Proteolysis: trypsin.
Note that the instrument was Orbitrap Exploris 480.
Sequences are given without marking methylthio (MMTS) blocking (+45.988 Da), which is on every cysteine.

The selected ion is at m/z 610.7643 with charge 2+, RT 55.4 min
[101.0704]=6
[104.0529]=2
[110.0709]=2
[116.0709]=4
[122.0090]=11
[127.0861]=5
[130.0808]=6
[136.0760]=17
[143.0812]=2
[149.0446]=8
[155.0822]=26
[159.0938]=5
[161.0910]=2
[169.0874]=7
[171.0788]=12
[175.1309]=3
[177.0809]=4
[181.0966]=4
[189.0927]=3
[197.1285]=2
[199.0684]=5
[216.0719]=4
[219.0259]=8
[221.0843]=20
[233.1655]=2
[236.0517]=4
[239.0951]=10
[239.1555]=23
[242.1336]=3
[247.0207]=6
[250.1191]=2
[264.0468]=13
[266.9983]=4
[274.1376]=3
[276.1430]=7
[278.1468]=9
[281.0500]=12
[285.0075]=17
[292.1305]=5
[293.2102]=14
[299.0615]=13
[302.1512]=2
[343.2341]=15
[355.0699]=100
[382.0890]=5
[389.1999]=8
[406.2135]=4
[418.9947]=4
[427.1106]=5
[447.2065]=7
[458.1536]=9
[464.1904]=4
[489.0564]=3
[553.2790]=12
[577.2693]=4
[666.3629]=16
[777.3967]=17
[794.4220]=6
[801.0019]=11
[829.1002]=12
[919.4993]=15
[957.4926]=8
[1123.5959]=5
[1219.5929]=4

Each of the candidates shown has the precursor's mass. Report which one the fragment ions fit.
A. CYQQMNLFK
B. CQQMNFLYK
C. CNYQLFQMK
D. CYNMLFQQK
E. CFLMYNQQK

Chosen: C (CNYQLFQMK).

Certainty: 99%
Peak annotations: 101.0704 imm Q, 104.0529 imm M, 122.0090 a1, 136.0760 imm Y, 236.0517 a2, 247.0207 b2-NH3, 264.0468 b2, 389.1999 y6-NH3++, 406.2135 y3, 427.1106 b3, 553.2790 y4, 666.3629 y5, 777.3967 y6-NH3, 794.4220 y6, 957.4926 y7